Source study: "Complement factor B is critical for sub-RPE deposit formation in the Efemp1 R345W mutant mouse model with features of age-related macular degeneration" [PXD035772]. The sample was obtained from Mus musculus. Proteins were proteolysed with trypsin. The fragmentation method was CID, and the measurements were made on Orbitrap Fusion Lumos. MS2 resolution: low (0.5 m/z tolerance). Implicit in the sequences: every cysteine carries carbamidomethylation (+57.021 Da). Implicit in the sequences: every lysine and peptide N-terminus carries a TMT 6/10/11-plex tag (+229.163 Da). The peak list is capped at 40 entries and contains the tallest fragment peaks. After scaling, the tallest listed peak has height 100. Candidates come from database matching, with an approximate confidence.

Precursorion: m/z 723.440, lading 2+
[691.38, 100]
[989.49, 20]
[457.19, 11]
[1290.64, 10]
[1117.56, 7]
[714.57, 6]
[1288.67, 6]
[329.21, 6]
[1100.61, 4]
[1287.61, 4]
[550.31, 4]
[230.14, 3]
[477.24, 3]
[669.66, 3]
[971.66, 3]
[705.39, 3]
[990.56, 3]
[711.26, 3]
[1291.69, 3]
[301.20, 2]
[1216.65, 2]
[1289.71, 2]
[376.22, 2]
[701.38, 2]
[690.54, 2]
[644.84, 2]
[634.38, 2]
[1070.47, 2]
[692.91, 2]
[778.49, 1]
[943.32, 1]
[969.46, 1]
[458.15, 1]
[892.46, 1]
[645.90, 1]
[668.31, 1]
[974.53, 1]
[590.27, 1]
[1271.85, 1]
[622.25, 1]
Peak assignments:
a1 301.20
b1 329.21
y1 376.22
b2 457.19
b2 M+1 458.15
y2 477.24
y8-18^2 550.31
b4 668.31
y4 691.38
precursor-18^2 714.57
b7 969.46
y7 989.49
y7 M+1 990.56
y8-17 1100.61
y8 1117.56
Candidate: VQPNSTLTK 99%
PTMs: only the fixed ones
Formula: C58[13C]8H114N14[15N]2O19
Calculated monoisotopic mass: 1444.8655 Da
Intensity explained: 73%
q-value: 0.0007
Neutral mass: 1444.865 Da
Stretches of unproven order: P3-N4, T6-L7